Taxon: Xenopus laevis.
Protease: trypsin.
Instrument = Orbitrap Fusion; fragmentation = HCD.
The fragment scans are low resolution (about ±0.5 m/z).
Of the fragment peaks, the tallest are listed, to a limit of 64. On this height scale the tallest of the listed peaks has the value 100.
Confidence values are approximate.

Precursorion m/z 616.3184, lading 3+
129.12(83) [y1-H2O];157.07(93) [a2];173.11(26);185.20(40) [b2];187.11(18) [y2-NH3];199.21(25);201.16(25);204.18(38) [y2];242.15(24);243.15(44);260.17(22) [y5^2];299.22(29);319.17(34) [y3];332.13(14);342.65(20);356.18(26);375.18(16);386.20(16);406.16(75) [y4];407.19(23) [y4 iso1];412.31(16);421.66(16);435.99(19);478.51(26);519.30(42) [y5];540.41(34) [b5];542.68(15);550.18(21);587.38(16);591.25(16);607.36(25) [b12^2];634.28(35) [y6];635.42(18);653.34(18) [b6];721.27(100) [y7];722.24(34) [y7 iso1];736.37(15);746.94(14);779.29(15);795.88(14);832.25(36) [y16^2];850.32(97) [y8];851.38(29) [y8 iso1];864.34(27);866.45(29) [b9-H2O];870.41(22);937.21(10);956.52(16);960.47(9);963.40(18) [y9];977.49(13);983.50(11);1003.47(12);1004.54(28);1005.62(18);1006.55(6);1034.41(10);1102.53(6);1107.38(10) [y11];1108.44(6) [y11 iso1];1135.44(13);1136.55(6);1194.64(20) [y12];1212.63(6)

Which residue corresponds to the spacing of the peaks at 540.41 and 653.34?
The step is 112.93; leucine or isoleucine (L/I) has residue mass 113.08 and matches it.

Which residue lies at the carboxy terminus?
Lysine [K].

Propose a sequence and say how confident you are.
* AILQNLSGSLESDISDGK (confidence 99%)